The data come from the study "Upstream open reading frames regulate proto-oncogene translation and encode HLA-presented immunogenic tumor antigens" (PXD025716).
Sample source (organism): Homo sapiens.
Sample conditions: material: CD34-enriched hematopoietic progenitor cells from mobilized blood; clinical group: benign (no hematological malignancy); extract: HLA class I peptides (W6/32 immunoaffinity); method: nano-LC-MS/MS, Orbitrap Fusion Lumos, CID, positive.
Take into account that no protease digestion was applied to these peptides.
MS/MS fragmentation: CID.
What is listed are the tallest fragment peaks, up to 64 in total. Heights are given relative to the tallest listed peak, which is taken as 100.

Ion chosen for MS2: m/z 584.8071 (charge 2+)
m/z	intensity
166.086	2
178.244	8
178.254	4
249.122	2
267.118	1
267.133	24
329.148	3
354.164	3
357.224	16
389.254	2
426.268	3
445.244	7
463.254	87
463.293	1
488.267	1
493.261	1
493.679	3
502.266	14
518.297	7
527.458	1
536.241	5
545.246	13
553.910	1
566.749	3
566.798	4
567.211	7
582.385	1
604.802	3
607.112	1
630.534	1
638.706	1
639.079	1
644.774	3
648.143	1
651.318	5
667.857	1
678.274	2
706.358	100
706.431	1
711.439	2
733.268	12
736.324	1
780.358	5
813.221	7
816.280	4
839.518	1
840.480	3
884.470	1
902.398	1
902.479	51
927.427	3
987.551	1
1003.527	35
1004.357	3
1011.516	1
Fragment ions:
  706.358 b6
  463.254 y4
  902.479 b8
  1003.527 b9
  267.133 y2
  502.266 b9++
  518.297 b4
  445.244 y4-H2O
  651.318 y6
  780.358 y7
  927.427 y8
  166.086 y1
  389.254 b3
  249.122 y2-H2O
  493.261 b9-H2O++
  884.470 b8-H2O
Leading candidate: KIFEGMPVTF, 99%
PTMs: none | Chemical formula: C56H85N11O14S | Matched intensity: 72% | Bond coverage: 6 of 9 | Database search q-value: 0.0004 | Measured neutral mass: 1167.600 Da